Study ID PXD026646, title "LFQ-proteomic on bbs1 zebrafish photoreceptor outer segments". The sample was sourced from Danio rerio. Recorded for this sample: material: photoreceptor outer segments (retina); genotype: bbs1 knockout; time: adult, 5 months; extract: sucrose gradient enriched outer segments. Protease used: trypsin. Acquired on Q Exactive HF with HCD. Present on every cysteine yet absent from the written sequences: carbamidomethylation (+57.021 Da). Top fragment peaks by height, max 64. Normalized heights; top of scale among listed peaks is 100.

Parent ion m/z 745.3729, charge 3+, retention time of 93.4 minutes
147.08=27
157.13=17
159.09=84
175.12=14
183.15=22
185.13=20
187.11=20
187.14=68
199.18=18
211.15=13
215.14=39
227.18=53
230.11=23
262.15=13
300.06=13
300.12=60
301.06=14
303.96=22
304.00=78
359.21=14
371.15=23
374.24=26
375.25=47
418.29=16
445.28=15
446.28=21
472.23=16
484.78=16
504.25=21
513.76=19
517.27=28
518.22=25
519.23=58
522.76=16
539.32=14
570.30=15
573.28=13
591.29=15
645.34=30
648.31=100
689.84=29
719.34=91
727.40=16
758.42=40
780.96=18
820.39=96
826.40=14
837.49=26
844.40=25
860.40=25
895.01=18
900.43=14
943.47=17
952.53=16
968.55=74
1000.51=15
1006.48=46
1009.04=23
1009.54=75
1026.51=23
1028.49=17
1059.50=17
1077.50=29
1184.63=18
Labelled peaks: 175.12: y1, 504.25: y4, 591.29: y5, 648.31: y6, 719.34: y7, 820.39: y8, 1006.48: y9, 1077.50: y10, 187.11: b2, 844.40: b8, 943.47: b9, 573.28: y5-H2O, 1059.50: y10-H2O, 826.40: b8-H2O, 1026.51: b10-H2O, 230.11: int. TAG, 159.09: W immonium
Ranked matches: {"VSDQLETAVTLAWTAGSNNTR": "99%"}
Modified residues: none | Formula: C94H152N28O35 | Calculated monoisotopic mass: 2233.0975 Da | Precursor error: -0.3 ppm | Bonds covered: 11 of 20 | Source protein: Non-selective voltage-gated ion channel VDAC3 (zgc:56235, Q7ZV39) | Position in protein: 196-216 | Protein's organism: Danio rerio | Order not fixed by the main ion series: V1-S2, D3-A8, T10-L11, N18-T20